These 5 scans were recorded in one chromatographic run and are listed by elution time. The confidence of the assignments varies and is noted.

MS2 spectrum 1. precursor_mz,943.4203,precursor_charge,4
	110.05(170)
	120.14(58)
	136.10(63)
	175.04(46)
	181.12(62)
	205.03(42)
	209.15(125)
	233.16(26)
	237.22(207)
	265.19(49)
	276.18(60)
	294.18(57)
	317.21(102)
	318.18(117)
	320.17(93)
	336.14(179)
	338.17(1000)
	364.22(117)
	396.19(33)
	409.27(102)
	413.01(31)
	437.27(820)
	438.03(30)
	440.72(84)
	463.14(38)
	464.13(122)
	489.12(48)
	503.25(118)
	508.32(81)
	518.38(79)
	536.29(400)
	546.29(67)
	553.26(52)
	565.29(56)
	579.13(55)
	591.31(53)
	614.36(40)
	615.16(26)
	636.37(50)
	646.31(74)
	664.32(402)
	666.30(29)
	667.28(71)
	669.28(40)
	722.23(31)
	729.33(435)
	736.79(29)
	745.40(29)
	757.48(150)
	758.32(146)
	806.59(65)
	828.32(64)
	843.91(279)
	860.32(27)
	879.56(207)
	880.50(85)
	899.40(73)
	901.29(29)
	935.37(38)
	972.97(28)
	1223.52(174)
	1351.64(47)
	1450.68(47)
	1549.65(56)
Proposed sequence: unknown
Measured neutral mass: 3769.652 Da

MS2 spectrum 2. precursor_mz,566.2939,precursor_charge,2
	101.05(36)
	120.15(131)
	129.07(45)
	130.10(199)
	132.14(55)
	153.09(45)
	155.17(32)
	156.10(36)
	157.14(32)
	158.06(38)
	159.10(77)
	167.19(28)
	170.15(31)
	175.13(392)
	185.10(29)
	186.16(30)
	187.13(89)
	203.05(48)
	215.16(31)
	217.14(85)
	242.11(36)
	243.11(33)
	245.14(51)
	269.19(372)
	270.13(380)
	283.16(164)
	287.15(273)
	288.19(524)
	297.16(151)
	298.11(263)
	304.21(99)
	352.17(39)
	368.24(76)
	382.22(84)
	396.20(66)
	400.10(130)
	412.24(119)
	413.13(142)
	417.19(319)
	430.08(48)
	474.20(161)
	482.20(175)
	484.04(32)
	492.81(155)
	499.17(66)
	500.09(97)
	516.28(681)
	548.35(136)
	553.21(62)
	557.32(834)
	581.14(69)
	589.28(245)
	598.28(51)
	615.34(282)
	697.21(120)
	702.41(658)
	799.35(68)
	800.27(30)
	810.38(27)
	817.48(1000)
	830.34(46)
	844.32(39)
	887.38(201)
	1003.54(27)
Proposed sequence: QWDSVVLER - 0.99
Measured neutral mass: 1130.573 Da
Residues whose order the peaks leave open: none
Matched peaks:
- y7, 817.48
- precursor-H2O++, 557.32
- y4, 516.28
- y6, 702.41
- y1, 175.13
- y3, 417.19
- y5, 615.34
- a2 or y2-NH3, 287.15
- b2-NH3, 298.11
- b2-H2O, 297.16
- b3-NH3, 413.13
- y3-NH3 or y7-H2O++, 400.10
- b3-H2O, 412.24
- y2, 304.21
- b4-NH3, 500.09
- imm(W), 159.10
- y7-H2O, 799.35
- b4-H2O, 499.17
- b3, 430.08
- y1-NH3, 158.06
- a1, 101.05
- y7-H2O M+1, 800.27
- y8, 1003.54
- b7-H2O, 810.38

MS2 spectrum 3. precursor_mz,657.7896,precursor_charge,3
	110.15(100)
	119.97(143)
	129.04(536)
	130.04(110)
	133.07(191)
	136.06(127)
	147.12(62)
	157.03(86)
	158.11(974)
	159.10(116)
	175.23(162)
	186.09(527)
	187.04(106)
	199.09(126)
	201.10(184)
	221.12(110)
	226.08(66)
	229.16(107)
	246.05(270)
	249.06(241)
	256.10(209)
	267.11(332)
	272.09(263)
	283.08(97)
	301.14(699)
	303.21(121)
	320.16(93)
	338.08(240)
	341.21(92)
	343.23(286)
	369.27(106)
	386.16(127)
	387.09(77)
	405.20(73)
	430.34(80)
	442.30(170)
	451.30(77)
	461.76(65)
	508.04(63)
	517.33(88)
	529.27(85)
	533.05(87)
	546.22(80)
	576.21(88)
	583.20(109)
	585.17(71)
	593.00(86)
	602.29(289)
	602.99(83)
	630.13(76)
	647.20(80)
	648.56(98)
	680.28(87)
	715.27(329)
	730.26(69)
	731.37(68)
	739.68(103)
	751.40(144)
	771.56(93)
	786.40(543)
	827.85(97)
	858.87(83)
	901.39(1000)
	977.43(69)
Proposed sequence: unassigned
Measured neutral mass: 1970.347 Da

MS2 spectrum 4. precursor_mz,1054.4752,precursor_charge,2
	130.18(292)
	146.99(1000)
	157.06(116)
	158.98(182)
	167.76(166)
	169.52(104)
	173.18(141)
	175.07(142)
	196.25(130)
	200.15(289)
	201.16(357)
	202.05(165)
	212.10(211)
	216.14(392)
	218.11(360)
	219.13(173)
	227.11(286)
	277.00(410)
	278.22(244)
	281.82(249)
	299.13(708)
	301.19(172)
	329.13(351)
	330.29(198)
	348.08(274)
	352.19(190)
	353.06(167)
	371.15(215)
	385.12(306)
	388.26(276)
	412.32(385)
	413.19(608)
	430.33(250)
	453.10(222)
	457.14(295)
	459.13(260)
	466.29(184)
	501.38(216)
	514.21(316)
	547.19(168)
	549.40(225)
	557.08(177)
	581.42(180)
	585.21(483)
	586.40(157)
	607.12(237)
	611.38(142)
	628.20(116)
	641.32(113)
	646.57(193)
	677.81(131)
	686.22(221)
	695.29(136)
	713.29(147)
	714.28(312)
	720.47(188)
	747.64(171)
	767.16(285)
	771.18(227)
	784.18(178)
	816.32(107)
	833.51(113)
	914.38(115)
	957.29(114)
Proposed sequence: unknown
Measured neutral mass: 2106.936 Da

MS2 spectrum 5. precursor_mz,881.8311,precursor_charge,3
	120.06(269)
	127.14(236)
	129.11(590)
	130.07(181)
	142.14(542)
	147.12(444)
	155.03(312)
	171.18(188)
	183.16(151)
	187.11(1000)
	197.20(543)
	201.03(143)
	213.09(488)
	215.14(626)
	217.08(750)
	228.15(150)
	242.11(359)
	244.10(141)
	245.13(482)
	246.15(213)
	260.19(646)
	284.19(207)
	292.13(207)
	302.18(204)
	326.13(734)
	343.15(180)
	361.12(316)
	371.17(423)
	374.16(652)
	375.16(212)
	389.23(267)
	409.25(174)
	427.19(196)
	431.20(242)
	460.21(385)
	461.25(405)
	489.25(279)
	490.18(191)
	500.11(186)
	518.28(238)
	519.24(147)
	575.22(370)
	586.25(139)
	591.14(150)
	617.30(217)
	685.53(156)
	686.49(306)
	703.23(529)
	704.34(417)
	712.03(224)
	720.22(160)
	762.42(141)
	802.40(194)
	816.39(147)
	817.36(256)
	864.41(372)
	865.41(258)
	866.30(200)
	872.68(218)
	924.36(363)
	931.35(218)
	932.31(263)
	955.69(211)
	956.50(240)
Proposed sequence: no reliable match
Measured neutral mass: 2642.471 Da

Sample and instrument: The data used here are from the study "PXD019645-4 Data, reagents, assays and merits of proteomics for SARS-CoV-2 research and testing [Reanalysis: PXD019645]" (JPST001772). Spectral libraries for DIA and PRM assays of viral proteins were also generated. Digestion enzyme: trypsin. These spectra were measured on Orbitrap Fusion Lumos. MS2 resolution: low (0.5 m/z tolerance).